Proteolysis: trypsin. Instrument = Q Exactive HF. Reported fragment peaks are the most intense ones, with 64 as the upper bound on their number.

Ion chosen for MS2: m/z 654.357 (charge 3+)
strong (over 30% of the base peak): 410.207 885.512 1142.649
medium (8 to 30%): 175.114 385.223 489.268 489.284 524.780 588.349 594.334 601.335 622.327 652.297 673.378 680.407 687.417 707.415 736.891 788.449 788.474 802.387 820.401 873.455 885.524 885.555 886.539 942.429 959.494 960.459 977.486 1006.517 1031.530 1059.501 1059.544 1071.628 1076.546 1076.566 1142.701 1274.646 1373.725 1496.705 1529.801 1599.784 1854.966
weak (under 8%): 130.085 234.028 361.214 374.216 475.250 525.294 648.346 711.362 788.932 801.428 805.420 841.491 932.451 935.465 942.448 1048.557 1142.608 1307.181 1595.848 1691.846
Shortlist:
- IRDRYDASVPTVVGAVSR, high, 99%
Elemental formula: C84H141N27O27
Bonds covered: 12 of 17
Residues the ladder does not order: I1-R2, R4-D6, V16-R18
Fragment annotation: {"y3+": 361.214, "b3+": 385.223, "b6++": 410.207, "y5+": 489.284, "y6+": 588.349, "p-H2O+++": 648.346, "y7+": 687.417, "b13++": 736.891, "y8+": 788.474, "y15++": 788.932, "b6-NH3+": 802.387, "y9+": 885.512, "b8-NH3+": 960.459, "b8+": 977.486, "a9+": 1048.557, "b9-NH3+": 1059.501, "y11+": 1071.628, "b9+": 1076.546, "y12+": 1142.649, "b11+": 1274.646, "b12+": 1373.725, "b14+": 1529.801, "y16+": 1691.846}